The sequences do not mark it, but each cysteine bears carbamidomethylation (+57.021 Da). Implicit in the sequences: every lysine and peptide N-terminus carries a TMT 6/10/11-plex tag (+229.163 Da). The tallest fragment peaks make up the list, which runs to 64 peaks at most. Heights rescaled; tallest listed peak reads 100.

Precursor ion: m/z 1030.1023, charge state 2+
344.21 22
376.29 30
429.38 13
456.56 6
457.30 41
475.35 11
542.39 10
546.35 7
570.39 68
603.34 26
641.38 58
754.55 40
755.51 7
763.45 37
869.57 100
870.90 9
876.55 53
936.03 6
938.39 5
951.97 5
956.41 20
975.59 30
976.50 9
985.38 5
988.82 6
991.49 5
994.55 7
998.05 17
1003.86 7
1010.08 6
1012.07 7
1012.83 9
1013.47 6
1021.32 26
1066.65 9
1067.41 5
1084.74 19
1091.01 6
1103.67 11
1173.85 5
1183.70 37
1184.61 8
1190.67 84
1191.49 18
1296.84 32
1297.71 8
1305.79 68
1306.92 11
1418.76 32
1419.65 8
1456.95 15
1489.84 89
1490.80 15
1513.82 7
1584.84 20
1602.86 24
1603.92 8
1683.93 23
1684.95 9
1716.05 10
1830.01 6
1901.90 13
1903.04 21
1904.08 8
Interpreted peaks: 376.29 -> y1 +K; 475.35 -> y2 +V; 546.35 -> y3 +A; 603.34 -> y4 +G; 763.45 -> y5 +C; 876.55 -> y6 +L; 975.59 -> y7 +V; 1103.67 -> y8 +Q; 1190.67 -> y9 +S; 1305.79 -> y10 +D; 1418.76 -> y11 +I; 1489.84 -> y12 +A; 1602.86 -> y13 +I; 1716.05 -> y14 +L; 344.21 -> b1 +N; 457.30 -> b2 +L; 570.39 -> b3 +I; 641.38 -> b4 +A; 754.55 -> b5 +I; 869.57 -> b6 +D; 1084.74 -> b8 +SQ; 1183.70 -> b9 +V; 1296.84 -> b10 +L; 1456.95 -> b11 +C; 1513.82 -> b12 +G; 1584.84 -> b13 +A; 1683.93 -> b14 +V; 1066.65 -> b8-H2O; 429.38 -> a2; 542.39 -> a3; 1021.32 -> p-H2O(2+); 755.51 -> b5 13C; 976.50 -> y7 13C; 1184.61 -> b9 13C; 1191.49 -> y9 13C; 1297.71 -> b10 13C; 1306.92 -> y10 13C; 1419.65 -> y11 13C; 1490.80 -> y12 13C; 1603.92 -> y13 13C; 1684.95 -> b14 13C
Proposed peptide: NLIAIDSQVLCGAVK, 99%
PTMs: only the fixed ones | Calculated monoisotopic mass: 2058.1913 Da | Intensity explained: 86% | Bonds covered: 14 of 14 | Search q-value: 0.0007 | Taxon: Homo sapiens | Observed mass: 2058.190 Da | Stretches of unproven order: none

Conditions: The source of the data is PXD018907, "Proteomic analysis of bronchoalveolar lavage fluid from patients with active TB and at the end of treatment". Organism(s): Homo sapiens. Proteins were digested with trypsin. Fragment spectra were generated by CID and measured on Orbitrap Fusion Lumos. Expect fragment mass errors of up to 0.5 m/z.